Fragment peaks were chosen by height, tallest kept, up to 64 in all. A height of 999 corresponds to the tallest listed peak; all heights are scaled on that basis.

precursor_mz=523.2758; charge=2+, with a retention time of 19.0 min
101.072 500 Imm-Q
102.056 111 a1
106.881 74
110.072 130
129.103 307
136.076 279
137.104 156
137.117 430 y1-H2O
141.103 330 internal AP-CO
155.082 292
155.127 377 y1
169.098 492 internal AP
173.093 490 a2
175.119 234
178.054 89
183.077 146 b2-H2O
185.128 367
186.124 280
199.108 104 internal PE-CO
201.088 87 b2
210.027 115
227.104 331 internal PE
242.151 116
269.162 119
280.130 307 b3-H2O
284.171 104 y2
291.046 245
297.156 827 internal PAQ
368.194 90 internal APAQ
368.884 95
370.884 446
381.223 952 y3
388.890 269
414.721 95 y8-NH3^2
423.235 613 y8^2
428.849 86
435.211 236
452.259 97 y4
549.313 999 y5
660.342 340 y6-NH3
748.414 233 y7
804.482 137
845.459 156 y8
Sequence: EAPAQPAPEK[Label:13C(6)15N(2)], almost certain
PTMs: a heavy SILAC label on K10; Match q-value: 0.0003; Measured neutral mass: 1044.537 Da

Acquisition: The sample: organism: Homo sapiens; hepatitis C virus; strain: Huh7.5; material: cell lysate streptavidin pull-down; extract: biotinylated proteins, streptavidin enrichment, in-gel trypsin digest. The proteins had been digested by trypsin. Peptides were fragmented with HCD and the spectra were recorded on Q Exactive.